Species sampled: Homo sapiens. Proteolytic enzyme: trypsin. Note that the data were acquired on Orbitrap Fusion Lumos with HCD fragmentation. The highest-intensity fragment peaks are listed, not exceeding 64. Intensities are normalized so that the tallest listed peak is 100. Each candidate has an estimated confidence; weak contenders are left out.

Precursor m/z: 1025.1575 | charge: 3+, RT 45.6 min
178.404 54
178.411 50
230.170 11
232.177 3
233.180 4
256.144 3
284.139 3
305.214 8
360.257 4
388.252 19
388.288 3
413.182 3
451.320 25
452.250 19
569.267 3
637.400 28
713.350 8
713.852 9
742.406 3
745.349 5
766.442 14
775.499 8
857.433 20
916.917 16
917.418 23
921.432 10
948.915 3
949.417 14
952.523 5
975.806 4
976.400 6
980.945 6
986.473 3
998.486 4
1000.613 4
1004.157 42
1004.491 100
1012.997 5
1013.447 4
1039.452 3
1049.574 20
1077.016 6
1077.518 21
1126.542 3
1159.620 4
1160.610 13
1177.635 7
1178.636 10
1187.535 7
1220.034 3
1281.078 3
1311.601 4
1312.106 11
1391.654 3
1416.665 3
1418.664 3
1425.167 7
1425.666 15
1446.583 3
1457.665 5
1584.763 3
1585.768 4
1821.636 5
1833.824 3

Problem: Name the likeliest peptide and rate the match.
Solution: (tmtpro)-M(ox)PQEDERPADEYDQPWEWK(tmtpro)
P(correct): 99%

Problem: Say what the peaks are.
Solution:
y1	451.320
y2	637.400
y3	766.442
y4	952.523
y5	1049.574
y6	1177.635
y9	1584.763
y14++	1077.016
y18++	1311.601
b1	452.250
b5	921.432
b10++	745.349
b13++	948.915
y6-H2O	1159.620
y6-NH3	1160.610
b4-CH4SO	742.406
b5-CH4SO	857.433
b6-CH4SO	986.473
internal PWE	413.182
cleaved tag	305.214
y6 isotope	1178.636
y18++ isotope	1312.106
y9 isotope	1585.768

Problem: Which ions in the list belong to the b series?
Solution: b1, b5, b10 and b13.

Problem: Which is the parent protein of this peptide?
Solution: SH2 domain-containing adapter protein D (SHD, Q96IW2), residues 170 to 188.